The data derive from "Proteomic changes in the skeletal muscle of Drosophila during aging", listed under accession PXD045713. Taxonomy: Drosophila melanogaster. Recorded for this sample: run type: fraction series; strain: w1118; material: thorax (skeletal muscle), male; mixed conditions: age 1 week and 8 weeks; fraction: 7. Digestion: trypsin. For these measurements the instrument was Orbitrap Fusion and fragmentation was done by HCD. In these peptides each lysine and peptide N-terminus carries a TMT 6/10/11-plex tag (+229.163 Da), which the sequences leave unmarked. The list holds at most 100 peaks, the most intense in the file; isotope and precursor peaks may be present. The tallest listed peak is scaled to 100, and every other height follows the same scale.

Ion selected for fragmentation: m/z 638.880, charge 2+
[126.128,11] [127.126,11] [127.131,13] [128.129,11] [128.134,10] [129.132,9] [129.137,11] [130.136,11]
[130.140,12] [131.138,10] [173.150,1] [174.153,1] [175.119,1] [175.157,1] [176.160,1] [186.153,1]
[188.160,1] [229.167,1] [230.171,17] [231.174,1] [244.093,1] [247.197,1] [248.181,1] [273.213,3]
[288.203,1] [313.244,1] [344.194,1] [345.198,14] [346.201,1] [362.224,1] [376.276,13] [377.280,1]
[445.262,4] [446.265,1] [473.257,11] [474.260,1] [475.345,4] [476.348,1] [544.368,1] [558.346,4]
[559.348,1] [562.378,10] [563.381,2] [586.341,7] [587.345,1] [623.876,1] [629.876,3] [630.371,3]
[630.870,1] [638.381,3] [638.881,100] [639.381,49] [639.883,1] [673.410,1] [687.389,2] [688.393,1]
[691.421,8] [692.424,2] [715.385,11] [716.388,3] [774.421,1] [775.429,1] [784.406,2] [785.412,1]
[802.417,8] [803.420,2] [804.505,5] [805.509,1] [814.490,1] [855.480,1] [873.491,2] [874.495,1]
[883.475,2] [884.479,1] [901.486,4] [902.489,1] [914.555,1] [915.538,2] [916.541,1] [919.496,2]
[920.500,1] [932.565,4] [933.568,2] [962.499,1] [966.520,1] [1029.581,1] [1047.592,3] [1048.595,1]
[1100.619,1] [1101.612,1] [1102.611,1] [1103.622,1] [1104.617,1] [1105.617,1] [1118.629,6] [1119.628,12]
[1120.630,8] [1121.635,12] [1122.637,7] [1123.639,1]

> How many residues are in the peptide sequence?
A total of 7 residues.

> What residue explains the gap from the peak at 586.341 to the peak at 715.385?
It works out to 129.044, which fits glutamate (E) (residue mass 129.043).

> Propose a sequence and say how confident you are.
DQLESVK
Conf.: 99%

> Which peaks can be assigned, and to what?
tag reporter 126.13, tag reporter 127.13, tag reporter 127.13, tag reporter 128.13, tag reporter 128.13, tag reporter 129.13, tag reporter 129.14, tag reporter 130.14, tag reporter 130.14, tag reporter 131.14, tag ion 230.17, tag ion isotope 231.17, b1 345.20, b1 isotope 346.20, y1 376.28, y1 isotope 377.28, a2 445.26, a2 isotope 446.27, b2 473.26, b2 isotope 474.26, y2 475.35, y2 isotope 476.35, y3-H2O 544.37, a3 558.35, a3 isotope 559.35, y3 562.38, y3 isotope 563.38, b3 586.34, b3 isotope 587.35, precursor-H2O 2+ 629.88, precursor 2+ 638.88, precursor 2+ isotope 639.38, precursor 2+ 2nd isotope 639.88, y4-H2O 673.41, a4 687.39, a4 isotope 688.39, y4 691.42, y4 isotope 692.42, b4 715.39, b4 isotope 716.39, a5 774.42, a5 isotope 775.43, b5-H2O 784.41, b5-H2O isotope 785.41, b5 802.42, b5 isotope 803.42, y5 804.51, y5 isotope 805.51, a6 873.49, a6 isotope 874.50, b6-H2O 883.48, b6-H2O isotope 884.48, b6 901.49, b6 isotope 902.49, y6-H2O 914.56, y6-NH3 915.54, y6-NH3 isotope 916.54, y6 932.57, y6 isotope 933.57

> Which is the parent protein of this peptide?
Ryanodine receptor (RyR, Q24498), residues 5029 to 5035; the same sequence is also encoded elsewhere (other genes: 1).

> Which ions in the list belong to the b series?
b1, b2, b3, b4, b5 and b6.